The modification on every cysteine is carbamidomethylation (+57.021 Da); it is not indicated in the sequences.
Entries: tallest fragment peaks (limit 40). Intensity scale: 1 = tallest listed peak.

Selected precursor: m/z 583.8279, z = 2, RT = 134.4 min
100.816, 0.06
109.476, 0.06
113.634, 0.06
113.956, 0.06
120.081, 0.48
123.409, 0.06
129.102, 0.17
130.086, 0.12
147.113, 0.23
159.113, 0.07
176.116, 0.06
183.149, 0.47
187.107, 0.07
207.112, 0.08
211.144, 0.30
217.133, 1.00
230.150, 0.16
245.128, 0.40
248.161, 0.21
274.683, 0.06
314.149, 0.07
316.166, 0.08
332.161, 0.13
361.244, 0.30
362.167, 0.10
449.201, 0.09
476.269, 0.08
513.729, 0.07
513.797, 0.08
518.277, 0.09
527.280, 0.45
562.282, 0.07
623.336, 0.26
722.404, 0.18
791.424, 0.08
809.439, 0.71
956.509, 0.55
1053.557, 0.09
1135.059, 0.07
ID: LPFSVFDLTK, probability 0.99
Mods: none | Elemental formula: C57H87N11O15 | Error: +2.5 ppm | Neutral mass: 1165.641 Da
Fragment annotation: 147.113 y(1), 248.161 y(2), 361.244 y(3), 476.269 y(4), 623.336 y(5), 722.404 y(6), 809.439 y(7), 956.509 y(8), 1053.557 y(9), 527.280 y(9)++, 211.144 b(2), 129.102 y(1)-H2O, 130.086 y(1)-NH3, 230.150 y(2)-H2O, 791.424 y(7)-H2O, 518.277 y(9)-H2O++, 183.149 a(2), 159.113 int. SV-CO, 187.107 int. SV, 217.133 int. PF-CO, 245.128 int. PF, 314.149 int. PFS-H2O, 332.161 int. PFS, 362.167 int. VFD, 449.201 int. SVFD, 120.081 Imm-F

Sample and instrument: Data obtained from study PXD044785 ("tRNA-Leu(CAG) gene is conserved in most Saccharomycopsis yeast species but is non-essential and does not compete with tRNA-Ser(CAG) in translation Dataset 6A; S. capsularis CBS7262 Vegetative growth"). The material is from Saccharomycopsis capsularis. Sample conditions: strain: CBS7262; material: cells; time: vegetative growth, 3 days; medium: YPD agar. Digested with trypsin. Instrument: Q Exactive, HCD.